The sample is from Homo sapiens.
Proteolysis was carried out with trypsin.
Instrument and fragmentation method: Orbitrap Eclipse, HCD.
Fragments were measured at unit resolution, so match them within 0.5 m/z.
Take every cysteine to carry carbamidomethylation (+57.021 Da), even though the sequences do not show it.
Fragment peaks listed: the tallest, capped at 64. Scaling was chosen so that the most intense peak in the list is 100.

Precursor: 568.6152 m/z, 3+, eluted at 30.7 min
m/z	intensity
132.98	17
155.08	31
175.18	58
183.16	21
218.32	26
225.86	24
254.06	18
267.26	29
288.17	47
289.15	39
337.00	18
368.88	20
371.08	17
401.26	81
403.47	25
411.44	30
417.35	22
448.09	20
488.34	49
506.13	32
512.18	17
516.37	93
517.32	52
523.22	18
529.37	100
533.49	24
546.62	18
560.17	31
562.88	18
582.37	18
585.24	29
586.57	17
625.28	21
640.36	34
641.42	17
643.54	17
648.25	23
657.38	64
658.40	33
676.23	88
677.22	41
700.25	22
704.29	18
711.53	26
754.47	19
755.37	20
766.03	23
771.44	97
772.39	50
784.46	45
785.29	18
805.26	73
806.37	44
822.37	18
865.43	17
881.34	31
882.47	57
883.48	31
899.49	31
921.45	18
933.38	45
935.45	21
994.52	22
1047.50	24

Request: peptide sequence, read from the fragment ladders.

For the precursor at m/z 568.6152 in charge state 3+, the neutral mass is 1702.824 Da.

In the y series, reading runs from the C-terminus and begins at water plus a proton (19.018):
y1 175.18: +156.16 = R
y3 401.26: +226.08 = a gap, perhaps E + P, or L/I + L/I
y4 529.37: +128.11 = K/Q
y5 657.38: +128.01 = K/Q
y6 771.44: +114.06 = N
y7 899.49: +128.05 = K/Q
From the final y ion to the full peptide (MH+): 804.34 = a gap that this step does not resolve

The b series is read from the N-terminus and starts from a proton (1.007):
b ion 516.37: +515.36 = a gap that this step does not resolve
b ion 676.23: +159.86 = C(+57.02)
b ion 805.26: +129.03 = E
b ion 933.38: +128.12 = K/Q
b ion 1047.50: +114.12 = N

Partial sequence: (515.36 Da)CE(K/Q)N(K/Q)(K/Q)(226.08 Da)R.

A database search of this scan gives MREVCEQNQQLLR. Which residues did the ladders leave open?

515.36 = MREV (calculated 515.253)
226.08 = LL (calculated 226.168)
Calculated mass 1702.824 Da; observed 1702.824 Da.

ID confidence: very high
Fragment annotation:
y1 175.18
y2 or b2 288.17
y3 401.26
b6²⁺ 403.47
b4 516.37
y4 529.37
precursor-H2O³⁺ 562.88
a5 648.25
y5 657.38
y5 iso1 658.40
b5 676.23
b5 iso1 677.22
y6 771.44
y6 iso1 772.39
b6 805.26
b6 iso1 806.37
y7 899.49
b7 933.38
b8 1047.50